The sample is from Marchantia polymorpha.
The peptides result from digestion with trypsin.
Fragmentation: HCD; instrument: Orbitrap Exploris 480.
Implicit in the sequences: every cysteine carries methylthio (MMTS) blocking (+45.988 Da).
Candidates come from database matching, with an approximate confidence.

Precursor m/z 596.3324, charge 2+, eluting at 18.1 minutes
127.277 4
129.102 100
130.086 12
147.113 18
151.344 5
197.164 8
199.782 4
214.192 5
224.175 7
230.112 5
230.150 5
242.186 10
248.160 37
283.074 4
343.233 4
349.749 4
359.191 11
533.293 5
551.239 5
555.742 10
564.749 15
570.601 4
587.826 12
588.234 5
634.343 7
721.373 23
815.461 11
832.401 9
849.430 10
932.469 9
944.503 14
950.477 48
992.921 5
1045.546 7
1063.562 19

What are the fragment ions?
129.102 = y1-H2O; 130.086 = y1-NH3; 147.113 = y1; 214.192 = a2; 224.175 = b2-H2O; 230.112 = internal-TQ; 230.150 = y2-H2O; 242.186 = b2; 248.160 = y2; 343.233 = b3; 359.191 = y3-H2O; 533.293 = y5; 634.343 = y6; 721.373 = y7; 815.461 = b8; 832.401 = y8-NH3; 849.430 = y8; 932.469 = y9-H2O; 944.503 = b9; 950.477 = y9; 1045.546 = b10; 1063.562 = y10

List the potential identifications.
KLTQSTGVETK
Match probability: 0.99

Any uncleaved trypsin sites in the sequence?
Cleavage was missed after K1, for a total of 1.

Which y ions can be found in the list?
y1, y2, y5, y6, y7, y8, y9 and y10.